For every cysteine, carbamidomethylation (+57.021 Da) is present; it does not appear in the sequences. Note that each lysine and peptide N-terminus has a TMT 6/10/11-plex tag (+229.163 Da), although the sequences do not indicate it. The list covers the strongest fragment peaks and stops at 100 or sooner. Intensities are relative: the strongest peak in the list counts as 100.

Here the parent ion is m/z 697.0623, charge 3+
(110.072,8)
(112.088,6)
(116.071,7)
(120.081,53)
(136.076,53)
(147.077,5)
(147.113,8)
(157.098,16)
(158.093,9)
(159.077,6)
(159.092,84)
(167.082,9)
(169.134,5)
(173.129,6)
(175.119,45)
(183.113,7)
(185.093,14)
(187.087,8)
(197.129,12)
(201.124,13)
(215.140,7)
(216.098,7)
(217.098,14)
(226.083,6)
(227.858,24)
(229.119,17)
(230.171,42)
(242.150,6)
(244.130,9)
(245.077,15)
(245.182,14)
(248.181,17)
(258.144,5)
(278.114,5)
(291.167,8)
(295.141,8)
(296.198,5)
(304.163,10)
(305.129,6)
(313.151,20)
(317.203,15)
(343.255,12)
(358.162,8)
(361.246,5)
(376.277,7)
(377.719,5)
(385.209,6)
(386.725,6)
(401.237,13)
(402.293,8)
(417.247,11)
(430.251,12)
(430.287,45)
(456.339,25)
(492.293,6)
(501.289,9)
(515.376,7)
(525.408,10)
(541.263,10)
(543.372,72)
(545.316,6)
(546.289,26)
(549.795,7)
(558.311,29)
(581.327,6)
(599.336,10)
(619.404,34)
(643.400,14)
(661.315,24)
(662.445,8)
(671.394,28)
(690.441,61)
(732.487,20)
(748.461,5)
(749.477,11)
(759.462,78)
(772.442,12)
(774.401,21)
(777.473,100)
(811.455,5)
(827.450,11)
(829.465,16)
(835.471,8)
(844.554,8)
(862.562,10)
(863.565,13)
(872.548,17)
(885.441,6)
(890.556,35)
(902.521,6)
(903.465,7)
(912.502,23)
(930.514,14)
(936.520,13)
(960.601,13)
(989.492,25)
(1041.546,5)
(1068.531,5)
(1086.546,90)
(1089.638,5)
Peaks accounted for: 112.088 R-NH3 immonium | 120.081 F immonium | 157.098 internal PS-CO | 158.093 y1-NH3 | 167.082 internal PS-H2O | 173.129 internal SL-CO | 175.119 y1 | 183.113 internal SL-H2O | 185.093 internal PS | 201.124 internal SL | 216.098 internal SQ | 229.119 internal LD | 230.171 intact tag | 242.150 internal QL | 245.077 internal DE | 295.141 internal PSQ-H2O | 304.163 y2 | 313.151 internal PSQ | 317.203 b1 | 358.162 internal LDE | 402.293 a2 | 417.247 y3 | 430.287 b2 | 515.376 a3 | 541.263 internal PSQLD | 543.372 b3 | 546.289 y4 | 661.315 y5 | 662.445 a4 | 690.441 b4 | 749.477 a5 | 759.462 b5-H2O | 774.401 y6 | 777.473 b5 | 862.562 a6 | 872.548 b6-H2O | 885.441 y7-NH3 | 890.556 b6 | 989.492 y8 | 1068.531 y9-H2O | 1086.546 y9
Peptide candidates:
- SLLFSLIPSQLDELER [almost certain, 99%]
Calculated mass: 2088.1670 Da | Precursor mass error: -0.9 ppm | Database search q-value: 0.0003 | Organism: Drosophila melanogaster | Precursor neutral mass: 2088.165 Da

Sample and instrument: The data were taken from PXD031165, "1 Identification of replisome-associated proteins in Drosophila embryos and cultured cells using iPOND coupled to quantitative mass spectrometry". Sample source (organism): Drosophila melanogaster. Recorded for this sample: extract: iPOND streptavidin pull-down of EdU-labelled nascent chromatin; multiplexed conditions: EdU pulse and thymidine chase replicates. The proteins underwent trypsin digestion. Ion dissociation was performed by HCD.